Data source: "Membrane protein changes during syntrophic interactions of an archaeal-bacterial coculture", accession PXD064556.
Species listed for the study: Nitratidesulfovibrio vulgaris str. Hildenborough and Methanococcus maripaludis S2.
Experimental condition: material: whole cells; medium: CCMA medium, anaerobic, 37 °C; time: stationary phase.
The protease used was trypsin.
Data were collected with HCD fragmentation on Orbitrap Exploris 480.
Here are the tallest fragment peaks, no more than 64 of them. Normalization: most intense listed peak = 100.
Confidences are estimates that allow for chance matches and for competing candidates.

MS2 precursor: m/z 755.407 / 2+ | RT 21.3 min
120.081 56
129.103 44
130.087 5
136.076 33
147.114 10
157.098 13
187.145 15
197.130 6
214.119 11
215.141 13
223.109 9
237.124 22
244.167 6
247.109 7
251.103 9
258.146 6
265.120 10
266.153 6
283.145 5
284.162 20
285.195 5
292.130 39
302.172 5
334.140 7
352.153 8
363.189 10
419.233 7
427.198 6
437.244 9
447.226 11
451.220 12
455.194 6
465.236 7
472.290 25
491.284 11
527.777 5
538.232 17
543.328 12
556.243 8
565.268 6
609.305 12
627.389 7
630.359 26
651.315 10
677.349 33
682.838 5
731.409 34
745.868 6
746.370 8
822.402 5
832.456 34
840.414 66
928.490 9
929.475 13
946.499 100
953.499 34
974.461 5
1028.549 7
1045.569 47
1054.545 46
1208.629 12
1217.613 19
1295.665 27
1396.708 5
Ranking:
1. ITSYVNTTSAPSIR [0.99]
Mods: none | Theoretical neutral mass: 1508.7835 Da | Cleavages seen: 10 of 13 | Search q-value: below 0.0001 | Protein's organism: Nitratidesulfovibrio vulgaris | Observed mass: 1508.799 Da | Stretches of unproven order: P11-R14
Explained peaks: 136.076 = imm Y; 187.145 = a2; 197.130 = b2-H2O; 214.119 = VN internal; 215.141 = b2; 223.109 = SY-CO internal; 251.103 = SY internal; 284.162 = b3-H2O; 302.172 = b3; 334.140 = TSY-H2O internal; 352.153 = TSY internal; 437.244 = a4; 447.226 = b4-H2O; 451.220 = TSYV internal; 465.236 = b4; 472.290 = y4; 543.328 = y5; 630.359 = y6; 731.409 = y7; 832.456 = y8; 928.490 = y9-H2O; 929.475 = y9-NH3; 946.499 = y9; 1028.549 = y10-NH3; 1045.569 = y10; 1208.629 = y11; 1295.665 = y12; 1396.708 = y13
Probable co-eluting peptide: SGFYTIYGEKSEK (2+), giving 147.114 = y1; 292.130 = b3; 363.189 = y3; 455.194 = b4; 491.284 = y4; 556.243 = b5; 677.349 = y6; 840.414 = y7; 953.499 = y8; 1054.545 = y9; 1217.613 = y10